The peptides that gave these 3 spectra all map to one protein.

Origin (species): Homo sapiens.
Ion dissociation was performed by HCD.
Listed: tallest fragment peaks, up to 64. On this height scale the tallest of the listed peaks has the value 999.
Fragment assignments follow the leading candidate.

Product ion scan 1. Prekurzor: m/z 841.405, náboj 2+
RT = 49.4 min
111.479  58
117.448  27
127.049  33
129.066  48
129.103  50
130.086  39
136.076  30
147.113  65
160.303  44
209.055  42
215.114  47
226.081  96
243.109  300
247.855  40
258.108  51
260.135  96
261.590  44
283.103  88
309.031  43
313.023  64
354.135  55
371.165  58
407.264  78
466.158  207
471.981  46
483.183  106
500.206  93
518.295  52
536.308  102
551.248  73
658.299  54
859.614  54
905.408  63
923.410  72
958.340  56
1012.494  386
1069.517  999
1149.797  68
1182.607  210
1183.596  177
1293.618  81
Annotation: b2 = 129.066; y1-H2O = 129.103; y1-NH3 = 130.086; Y immonium = 136.076; y1 = 147.113; a3 = 215.114; b3-NH3 = 226.081; b3 = 243.109; QE internal = 258.108; b4-NH3 = 354.135; b4 = 371.165; y3 = 407.264; b5-NH3 = 483.183; b5 = 500.206; y4-H2O = 518.295; y4 = 536.308; y8 = 1012.494; y9 = 1069.517; y10 = 1182.607; y11-H2O = 1293.618
Best hit: AGNQEIGPSYEEFLK
Match confidence: secure

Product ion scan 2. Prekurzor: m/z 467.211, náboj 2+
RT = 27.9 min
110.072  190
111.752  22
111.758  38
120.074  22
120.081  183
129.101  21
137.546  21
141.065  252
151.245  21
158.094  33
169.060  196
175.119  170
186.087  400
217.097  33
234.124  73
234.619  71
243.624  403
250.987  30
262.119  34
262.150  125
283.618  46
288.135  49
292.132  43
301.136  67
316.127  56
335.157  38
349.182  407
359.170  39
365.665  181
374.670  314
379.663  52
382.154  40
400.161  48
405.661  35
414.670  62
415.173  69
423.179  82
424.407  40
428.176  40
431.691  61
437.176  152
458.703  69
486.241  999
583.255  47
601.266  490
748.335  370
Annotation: H immonium = 110.072; F immonium = 120.081; a2 = 158.094; b2-NH3 = 169.060; y1 = 175.119; b2 = 186.087; NF-CO internal = 234.124; y4-H2O++ = 234.619; y4++ = 243.624; NF internal = 262.119; y2 = 262.150; y5-H2O++ = 292.132; y5++ = 301.136; b3-NH3 = 316.127; y3 = 349.182; y6-H2O++ = 365.665; y6++ = 374.670; FDH internal = 400.161; y7-NH3++ = 423.179; y7++ = 431.691; y4 = 486.241; y5-H2O = 583.255; y5 = 601.266; y6 = 748.335
Best hit: ANFDHSSR
Match confidence: secure

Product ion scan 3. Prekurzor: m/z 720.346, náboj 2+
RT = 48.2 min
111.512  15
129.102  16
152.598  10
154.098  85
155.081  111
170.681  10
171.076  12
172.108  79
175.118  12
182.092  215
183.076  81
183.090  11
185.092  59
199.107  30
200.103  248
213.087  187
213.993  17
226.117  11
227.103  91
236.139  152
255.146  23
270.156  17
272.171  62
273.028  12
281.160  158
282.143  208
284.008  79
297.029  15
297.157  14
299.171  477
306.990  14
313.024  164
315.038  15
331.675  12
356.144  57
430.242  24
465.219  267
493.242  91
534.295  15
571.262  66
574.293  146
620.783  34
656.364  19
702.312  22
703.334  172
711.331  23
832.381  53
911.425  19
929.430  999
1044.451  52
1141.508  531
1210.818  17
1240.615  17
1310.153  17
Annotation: a2 = 172.108; y1 = 175.118; b2-H2O = 182.092; b2-NH3 = 183.076; PD-CO internal = 185.092; PE-CO internal = 199.107; b2 = 200.103; PD internal = 213.087; PE internal = 227.103; y2-NH3 = 255.146; y2 = 272.171; b3-H2O = 281.160; b3-NH3 = 282.143; b3 = 299.171; PEE internal = 356.144; y4 = 430.242; y9++ = 465.219; b5-H2O = 493.242; y11++ = 571.262; y6 = 574.293; y7 = 703.334; parent-H2O++ = 711.331; y8 = 832.381; y9-H2O = 911.425; y9 = 929.430; y10 = 1044.451; y11 = 1141.508
Best hit: QAVPDPEEGSSAPR
Match confidence: probable

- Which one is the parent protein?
  Centrosomal AT-AC splicing factor (CENATAC, Q86UT8).

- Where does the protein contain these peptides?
  QAVPDPEEGSSAPR (173-186), AGNQEIGPSYEEFLK (253-267), ANFDHSSR (284-291).

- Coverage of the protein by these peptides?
  The covered part amounts to 37 of 332 residues (11%).